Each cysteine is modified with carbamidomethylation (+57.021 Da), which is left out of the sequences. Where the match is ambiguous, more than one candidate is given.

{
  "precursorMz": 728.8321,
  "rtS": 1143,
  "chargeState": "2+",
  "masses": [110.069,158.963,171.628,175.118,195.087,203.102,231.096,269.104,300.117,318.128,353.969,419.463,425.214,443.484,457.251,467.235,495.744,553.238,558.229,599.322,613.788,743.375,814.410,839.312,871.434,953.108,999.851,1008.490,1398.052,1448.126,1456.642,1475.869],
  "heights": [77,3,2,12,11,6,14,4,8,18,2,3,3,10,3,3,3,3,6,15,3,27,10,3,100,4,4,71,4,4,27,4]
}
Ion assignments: 110.069 imm. H | 175.118 y1+ | 195.087 internal HG | 203.102 a2+ | 231.096 b2+ | 269.104 internal MH | 300.117 b3-H2O+ | 318.128 b3+ | 425.214 internal PQAQ | 495.744 y10-H2O++ | 599.322 y5+ | 613.788 y12++ | 743.375 y7+ | 814.410 y8+ | 871.434 y9+ | 1008.490 y10+ | 1456.642 precursor+
Best candidate: TESMHGAGSPQAQR
ID confidence: very high
Runners-up: -
Calculated monoisotopic mass: 1455.6525 Da | Error: -1.9 ppm | Intensity explained: 88% | Backbone bonds with an ion: 8 of 13 | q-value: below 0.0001 | Precursor neutral mass: 1455.650 Da | Residues whose order the peaks leave open: T1-E2, G8-S9, P10-Q13

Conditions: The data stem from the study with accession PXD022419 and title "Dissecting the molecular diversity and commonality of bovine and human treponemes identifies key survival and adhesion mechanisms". Experimental condition: material: cell pellet. enzyme=trypsin. Acquisition instrument: Q Exactive.